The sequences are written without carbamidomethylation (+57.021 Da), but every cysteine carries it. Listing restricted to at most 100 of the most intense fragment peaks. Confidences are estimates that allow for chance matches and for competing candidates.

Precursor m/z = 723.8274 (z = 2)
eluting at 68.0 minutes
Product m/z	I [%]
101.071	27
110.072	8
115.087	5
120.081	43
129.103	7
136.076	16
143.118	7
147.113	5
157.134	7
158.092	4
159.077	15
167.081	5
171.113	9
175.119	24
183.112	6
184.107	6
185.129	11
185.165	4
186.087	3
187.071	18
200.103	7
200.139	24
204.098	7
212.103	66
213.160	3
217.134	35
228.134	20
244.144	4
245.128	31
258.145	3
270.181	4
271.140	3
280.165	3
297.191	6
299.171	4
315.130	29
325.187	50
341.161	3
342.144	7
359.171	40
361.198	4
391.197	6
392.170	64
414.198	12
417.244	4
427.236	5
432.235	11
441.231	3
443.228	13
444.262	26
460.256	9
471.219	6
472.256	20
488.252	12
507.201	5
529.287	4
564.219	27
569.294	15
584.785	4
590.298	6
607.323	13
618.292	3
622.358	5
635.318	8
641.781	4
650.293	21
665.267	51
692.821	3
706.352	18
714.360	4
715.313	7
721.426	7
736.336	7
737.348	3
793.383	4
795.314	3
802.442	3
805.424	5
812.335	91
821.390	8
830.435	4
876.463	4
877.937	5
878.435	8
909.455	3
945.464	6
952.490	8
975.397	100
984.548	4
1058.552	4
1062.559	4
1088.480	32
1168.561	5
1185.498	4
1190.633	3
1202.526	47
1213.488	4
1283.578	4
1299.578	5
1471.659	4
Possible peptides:
- FPNLYFTGDGCR (secure, 99%)
Modifications: only the fixed ones
Molecular formula: C65H91N17O19S
Monoisotopic mass: 1445.6398 Da
Error: +0.3 ppm
Cleavages seen: 10 of 11
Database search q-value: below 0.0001
Source protein: Acetyl-coenzyme A synthetase (acsA, Q1D030)
Position in protein: 492-503
Measured neutral mass: 1445.640 Da
Explained peaks:
175.119,y1
392.170,y3
507.201,y4
564.219,y5
665.267,y6
812.335,y7
975.397,y8
1088.480,y9
1202.526,y10
1299.578,y11
650.293,y11++
245.128,b2
359.171,b3
472.256,b4
635.318,b5
158.092,y1-NH3
795.314,y7-NH3
1185.498,y10-NH3
641.781,y11-NH3++
341.161,b3-H2O
342.144,b3-NH3
618.292,b5-NH3
217.134,a2
444.262,a4
607.323,a5
715.313,p-NH3++
159.077,int TG
184.107,int PN-CO
200.139,int NL-CO
212.103,int PN
228.134,int NL
325.187,int PNL
391.197,int NLY
488.252,int PNLY
120.081,Imm-F
136.076,Imm-Y

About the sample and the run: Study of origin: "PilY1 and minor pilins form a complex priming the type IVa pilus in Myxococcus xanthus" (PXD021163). Source species: Myxococcus xanthus DK 1622. Sample conditions: strain: DK1622 derivative. Enzymatic digestion was performed using trypsin. Data acquired on Q Exactive.